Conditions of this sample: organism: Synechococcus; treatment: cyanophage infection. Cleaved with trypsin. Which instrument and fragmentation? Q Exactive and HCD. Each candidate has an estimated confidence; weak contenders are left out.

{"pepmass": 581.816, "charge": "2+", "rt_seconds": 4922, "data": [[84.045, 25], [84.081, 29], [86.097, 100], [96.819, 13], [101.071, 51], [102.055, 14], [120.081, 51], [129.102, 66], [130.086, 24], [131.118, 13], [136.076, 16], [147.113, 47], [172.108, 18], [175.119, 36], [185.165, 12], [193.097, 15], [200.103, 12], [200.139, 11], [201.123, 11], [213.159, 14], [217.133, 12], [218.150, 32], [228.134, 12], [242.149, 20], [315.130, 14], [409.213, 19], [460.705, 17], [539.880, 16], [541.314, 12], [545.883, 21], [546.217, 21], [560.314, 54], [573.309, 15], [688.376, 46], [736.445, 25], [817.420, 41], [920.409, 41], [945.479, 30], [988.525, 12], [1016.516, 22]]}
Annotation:
147.113: y1 +K
218.150: y2 +A
541.314: b4
688.376: b5 +F
817.420: b6 +E
409.213: b6(2+)
945.479: b7 +Q
1016.516: b8 +A
130.086: y1-NH3
200.139: y2-H2O
201.123: y2-NH3
988.525: y8-H2O
129.102: a1
172.108: internal QA-CO
200.103: internal QA
84.045: imm. E-H2O
84.081: imm. K-NH3
86.097: imm. L/I
101.071: imm. Q
102.055: imm. E
120.081: imm. F
Likeliest peptide: [Carbamidomethyl]-VRDLFEQAK
Reliability: doubtful
Close rivals: VRD[Carbamidomethyl]LFEQAK [doubtful]